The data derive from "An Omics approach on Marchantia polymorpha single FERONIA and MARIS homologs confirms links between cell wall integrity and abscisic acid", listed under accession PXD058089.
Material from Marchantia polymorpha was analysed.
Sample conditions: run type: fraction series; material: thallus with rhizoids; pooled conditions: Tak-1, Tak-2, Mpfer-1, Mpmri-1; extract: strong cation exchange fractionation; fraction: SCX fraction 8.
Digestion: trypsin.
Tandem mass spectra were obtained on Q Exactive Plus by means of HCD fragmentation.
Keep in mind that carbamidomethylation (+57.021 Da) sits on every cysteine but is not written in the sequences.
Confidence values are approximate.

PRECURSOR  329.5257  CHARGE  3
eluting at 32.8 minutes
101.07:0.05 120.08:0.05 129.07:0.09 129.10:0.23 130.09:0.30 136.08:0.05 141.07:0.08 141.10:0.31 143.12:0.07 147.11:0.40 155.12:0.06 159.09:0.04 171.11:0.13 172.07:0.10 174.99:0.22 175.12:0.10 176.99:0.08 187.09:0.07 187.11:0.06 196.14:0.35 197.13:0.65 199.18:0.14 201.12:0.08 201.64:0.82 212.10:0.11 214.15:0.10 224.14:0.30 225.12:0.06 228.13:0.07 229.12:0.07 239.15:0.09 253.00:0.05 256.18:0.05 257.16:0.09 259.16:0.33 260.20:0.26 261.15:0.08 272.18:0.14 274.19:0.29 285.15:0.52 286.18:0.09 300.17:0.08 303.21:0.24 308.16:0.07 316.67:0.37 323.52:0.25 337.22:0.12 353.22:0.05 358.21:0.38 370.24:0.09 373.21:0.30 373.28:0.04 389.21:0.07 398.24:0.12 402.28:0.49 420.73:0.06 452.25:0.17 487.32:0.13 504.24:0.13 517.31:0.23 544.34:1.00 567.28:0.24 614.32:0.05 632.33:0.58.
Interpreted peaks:
| m/z | ion |
|---|---|
| 147.11 | y1 +K |
| 303.21 | y2 +R |
| 402.28 | y3 +V |
| 201.64 | y3 2+ |
| 517.31 | y4 +D |
| 259.16 | y4 2+ |
| 632.33 | y5 +D |
| 316.67 | y5 2+ |
| 373.21 | y6 2+ +I |
| 420.73 | b7 2+ |
| 129.10 | y1-H2O |
| 130.09 | y1-NH3 |
| 286.18 | y2-NH3 |
| 614.32 | y5-H2O |
| 308.16 | y5-NH3 2+ |
| 224.14 | b2-H2O |
| 225.12 | b2-NH3 |
| 337.22 | b3-H2O |
| 452.25 | b4-H2O |
| 567.28 | b5-H2O |
| 101.07 | a1 |
| 214.15 | a2 |
| 323.52 | parent-H2O 3+ |
| 201.12 | internal-ID-CO |
| 229.12 | internal-ID |
| 256.18 | internal-VR |
Match: QLIDDVRK 99%
Elemental formula: C42H75N13O14
Matched intensity: 48%
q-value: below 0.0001